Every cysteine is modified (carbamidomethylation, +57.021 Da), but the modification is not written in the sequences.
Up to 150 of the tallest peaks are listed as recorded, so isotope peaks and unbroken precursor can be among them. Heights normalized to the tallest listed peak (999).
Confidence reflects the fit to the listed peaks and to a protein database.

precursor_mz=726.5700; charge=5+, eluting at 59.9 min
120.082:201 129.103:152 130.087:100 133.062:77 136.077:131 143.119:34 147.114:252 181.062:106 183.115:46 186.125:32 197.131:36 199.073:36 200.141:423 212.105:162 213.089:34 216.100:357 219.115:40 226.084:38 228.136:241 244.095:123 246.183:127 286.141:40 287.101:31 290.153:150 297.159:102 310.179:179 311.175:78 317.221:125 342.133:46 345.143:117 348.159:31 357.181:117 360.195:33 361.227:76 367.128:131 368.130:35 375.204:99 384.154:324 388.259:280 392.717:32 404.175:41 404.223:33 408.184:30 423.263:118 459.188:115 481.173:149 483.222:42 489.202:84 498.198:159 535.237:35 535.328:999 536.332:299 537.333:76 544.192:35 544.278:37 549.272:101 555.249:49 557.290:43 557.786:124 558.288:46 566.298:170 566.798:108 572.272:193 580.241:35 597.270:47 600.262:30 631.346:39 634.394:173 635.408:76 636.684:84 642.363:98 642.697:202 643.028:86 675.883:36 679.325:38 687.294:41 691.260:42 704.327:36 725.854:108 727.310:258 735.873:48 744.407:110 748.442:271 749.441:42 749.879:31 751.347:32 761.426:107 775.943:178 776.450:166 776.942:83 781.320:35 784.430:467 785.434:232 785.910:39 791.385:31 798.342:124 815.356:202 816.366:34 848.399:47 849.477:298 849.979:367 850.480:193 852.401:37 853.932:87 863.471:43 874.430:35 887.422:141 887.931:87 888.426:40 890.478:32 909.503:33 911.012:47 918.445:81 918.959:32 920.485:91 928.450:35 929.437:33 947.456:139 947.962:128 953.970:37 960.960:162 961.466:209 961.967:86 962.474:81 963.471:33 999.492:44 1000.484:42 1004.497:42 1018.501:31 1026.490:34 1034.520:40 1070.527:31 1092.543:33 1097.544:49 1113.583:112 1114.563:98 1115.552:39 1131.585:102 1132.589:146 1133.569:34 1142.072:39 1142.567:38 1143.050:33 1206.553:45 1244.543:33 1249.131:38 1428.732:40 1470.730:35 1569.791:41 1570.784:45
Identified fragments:
120.082	Imm-F
129.103	y1-H2O
130.087	y1-NH3
136.077	Imm-Y
147.114	y1
246.183	y2
287.101	internal-NGD
290.153	internal-FAA
311.175	internal-VPN
317.221	y3
342.133	internal-PDE
357.181	internal-INE
360.195	internal-PVY
384.154	internal-PNGD
388.259	y4
498.198	internal-PNGDN
535.328	y5
536.332	y5 isotope
537.333	y5 2nd isotope
557.290	y11-H2O^2
557.786	y11-NH3^2
558.288	y11-NH3^2 isotope
566.298	y11^2
566.798	y11^2 isotope
597.270	internal-PNGDNV
634.394	y6
748.442	y7
749.441	y7 isotope
863.471	y8
920.485	y9
1113.583	y11-H2O
1114.563	y11-NH3
1131.585	y11
Best match: (carb)-DSPDELPVYVGINEAKKNCIIVPNGDNVFAAVK [probable]
Formula: C160H254N42O52S
Share of listed intensity explained: 33%
Cleavages seen: 10 of 32
Organism: Homo sapiens
Measured neutral mass: 3627.814 Da

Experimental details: Origin (species): Homo sapiens. Digest: trypsin. Fragmentation technique: HCD.